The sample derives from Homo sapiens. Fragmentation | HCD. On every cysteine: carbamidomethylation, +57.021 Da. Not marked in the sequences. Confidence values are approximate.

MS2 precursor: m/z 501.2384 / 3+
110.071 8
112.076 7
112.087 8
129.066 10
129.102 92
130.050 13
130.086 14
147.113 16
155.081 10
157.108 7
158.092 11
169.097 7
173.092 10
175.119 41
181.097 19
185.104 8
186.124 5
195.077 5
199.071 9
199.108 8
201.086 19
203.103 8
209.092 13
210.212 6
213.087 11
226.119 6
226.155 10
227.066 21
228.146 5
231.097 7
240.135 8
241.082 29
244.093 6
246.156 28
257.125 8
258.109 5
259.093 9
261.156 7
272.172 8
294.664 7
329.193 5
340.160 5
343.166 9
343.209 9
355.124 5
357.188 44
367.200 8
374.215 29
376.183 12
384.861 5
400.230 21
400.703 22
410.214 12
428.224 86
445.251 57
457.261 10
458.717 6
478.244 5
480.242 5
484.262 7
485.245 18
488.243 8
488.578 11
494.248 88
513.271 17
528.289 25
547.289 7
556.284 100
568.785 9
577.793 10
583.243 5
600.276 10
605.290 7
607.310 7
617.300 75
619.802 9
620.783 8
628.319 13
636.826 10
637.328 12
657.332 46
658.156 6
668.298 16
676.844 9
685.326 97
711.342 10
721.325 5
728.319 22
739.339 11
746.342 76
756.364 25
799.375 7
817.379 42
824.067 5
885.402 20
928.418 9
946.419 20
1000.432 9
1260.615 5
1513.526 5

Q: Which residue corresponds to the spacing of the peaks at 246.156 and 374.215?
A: Gap of 128.059 observed, consistent with residue mass 128.059 for glutamine (Q).

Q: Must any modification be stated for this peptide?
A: No reportable modification.

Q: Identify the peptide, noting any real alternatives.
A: RAEAQEAEDQQAR [very strong, 99%]

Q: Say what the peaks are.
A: {"175.119": "y1", "246.156": "y2", "374.215": "y3", "617.300": "y5", "746.342": "y6", "817.379": "y7", "946.419": "y8", "228.146": "b2", "357.188": "b3", "428.224": "b4", "556.284": "b5", "685.326": "b6", "343.166": "b6(2+)", "756.364": "b7", "885.402": "b8", "1000.432": "b9", "157.108": "y1-H2O", "158.092": "y1-NH3", "484.262": "y4-H2O", "485.245": "y4-NH3", "600.276": "y5-NH3", "799.375": "y7-H2O", "928.418": "y8-H2O", "340.160": "b3-NH3", "410.214": "b4-H2O", "668.298": "b6-NH3", "739.339": "b7-NH3", "329.193": "a3", "400.230": "a4", "528.289": "a5", "657.332": "a6", "173.092": "AE-CO internal", "201.086": "AE internal", "244.093": "DQ internal", "257.125": "QQ internal", "258.109": "QE internal", "112.087": "imm. R-NH3"}